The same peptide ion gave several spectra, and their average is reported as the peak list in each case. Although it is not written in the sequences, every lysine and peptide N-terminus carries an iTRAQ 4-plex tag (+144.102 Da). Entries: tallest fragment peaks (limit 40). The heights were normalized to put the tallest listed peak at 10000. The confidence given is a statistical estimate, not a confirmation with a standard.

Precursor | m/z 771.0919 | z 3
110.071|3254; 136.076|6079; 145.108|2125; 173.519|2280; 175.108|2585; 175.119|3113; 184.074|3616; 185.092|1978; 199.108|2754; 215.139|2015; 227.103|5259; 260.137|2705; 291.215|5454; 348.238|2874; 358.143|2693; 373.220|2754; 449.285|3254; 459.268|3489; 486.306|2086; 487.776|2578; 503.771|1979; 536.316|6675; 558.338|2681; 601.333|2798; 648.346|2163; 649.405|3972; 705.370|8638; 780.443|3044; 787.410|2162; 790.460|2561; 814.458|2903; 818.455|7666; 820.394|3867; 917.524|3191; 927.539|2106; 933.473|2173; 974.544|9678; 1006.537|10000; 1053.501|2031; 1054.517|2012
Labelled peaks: 291.215 y1; 348.238 y2; 449.285 y3; 536.316 y4; 649.405 y5; 780.443 y6; 1006.537 y8; 503.771 y8++; 648.346 b4; 705.370 b5; 818.455 b6; 917.524 b7; 974.544 b8; 790.460 a6; 199.108 int(PE-CO); 227.103 int(PE); 358.143 int(PEM); 145.108 cleaved tag
Best match: INFEGIVGLAFPEMLSTGK
Probability: 0.99
Modified residues: only the fixed ones | Elemental formula: C101[13C]6H171N23[15N]2O29S | Share of listed intensity explained: 58% | Protein match: Plasmepsin IX (PMIX, Q8ILG2) | Location: 336-354 | Protein's organism: Plasmodium falciparum | Residues the ladder does not order: I1-E4, L9-F11, P12-E13

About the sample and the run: Sampled organism(s): Plasmodium falciparum. Fragmentation mode: HCD.